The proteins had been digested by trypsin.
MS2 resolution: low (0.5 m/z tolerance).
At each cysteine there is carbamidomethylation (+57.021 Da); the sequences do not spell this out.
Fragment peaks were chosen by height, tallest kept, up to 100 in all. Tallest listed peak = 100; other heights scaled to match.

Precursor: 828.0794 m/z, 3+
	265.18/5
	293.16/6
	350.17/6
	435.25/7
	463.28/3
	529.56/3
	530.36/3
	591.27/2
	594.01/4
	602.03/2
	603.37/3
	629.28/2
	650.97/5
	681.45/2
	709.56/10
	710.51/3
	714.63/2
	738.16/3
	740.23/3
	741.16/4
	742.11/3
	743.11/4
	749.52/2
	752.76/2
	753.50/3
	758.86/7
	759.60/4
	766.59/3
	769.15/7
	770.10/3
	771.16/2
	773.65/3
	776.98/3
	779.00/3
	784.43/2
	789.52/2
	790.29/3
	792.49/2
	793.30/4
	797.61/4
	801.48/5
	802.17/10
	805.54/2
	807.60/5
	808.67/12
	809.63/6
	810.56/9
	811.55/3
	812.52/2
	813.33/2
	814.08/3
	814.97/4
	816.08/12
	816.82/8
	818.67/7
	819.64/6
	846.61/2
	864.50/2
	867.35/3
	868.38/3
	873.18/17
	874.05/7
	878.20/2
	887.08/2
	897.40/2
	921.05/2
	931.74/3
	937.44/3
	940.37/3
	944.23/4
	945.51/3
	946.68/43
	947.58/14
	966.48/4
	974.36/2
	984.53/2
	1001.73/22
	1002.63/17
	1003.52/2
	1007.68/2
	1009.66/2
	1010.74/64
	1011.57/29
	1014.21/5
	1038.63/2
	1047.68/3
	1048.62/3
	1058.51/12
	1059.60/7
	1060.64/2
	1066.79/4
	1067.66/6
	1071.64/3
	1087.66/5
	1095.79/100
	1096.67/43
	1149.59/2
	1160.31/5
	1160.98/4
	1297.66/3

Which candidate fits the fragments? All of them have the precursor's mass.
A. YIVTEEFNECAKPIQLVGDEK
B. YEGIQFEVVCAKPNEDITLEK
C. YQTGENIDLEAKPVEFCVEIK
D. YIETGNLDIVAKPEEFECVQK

YEGIQFEVVCAKPNEDITLEK, listed as B. The matched b and y ions number 4 for A, 24 for B, 5 for C and 4 for D.

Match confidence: almost certain, 99%
Peak identities: {"265.18": "a_2+", "293.16": "b_2+", "350.17": "b_3+", "463.28": "b_4+", "591.27": "b_5+", "603.37": "y_5+", "709.56": "y_12++", "808.67": "y_14++", "867.35": "b_7+", "873.18": "y_15++", "946.68": "y_16++", "966.48": "b_8+", "1001.73": "y_17-H2O++", "1010.74": "y_17++", "1058.51": "y_9+", "1059.60": "y_9+ M+1", "1095.79": "y_19++"}